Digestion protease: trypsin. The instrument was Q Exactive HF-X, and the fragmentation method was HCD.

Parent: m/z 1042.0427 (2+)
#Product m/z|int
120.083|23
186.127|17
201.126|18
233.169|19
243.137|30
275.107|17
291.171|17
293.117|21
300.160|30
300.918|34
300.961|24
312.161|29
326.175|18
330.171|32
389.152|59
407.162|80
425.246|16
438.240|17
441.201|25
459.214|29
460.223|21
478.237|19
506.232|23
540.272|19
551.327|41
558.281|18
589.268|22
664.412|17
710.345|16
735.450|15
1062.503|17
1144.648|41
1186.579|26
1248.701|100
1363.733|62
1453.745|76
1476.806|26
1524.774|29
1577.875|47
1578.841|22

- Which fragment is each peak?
  1248.701: y12; 407.162: b3; 1363.733: y13; 389.152: b3-H2O; 1577.875: y15; 551.327: y5; 330.171: int TLD; 300.160: int EVA; 312.161: int TLD-H2O; 1476.806: y14; 120.083: Imm-F; 506.232: b4; 589.268: b5-H2O; 293.117: b2; 478.237: a4; 326.175: int LDP; 201.126: int VT; 291.171: y3; 664.412: y6; 275.107: b2-H2O; 438.240: y4; 735.450: y7

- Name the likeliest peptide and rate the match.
  EYNVTLDPTSEVAILFGSK (highly likely)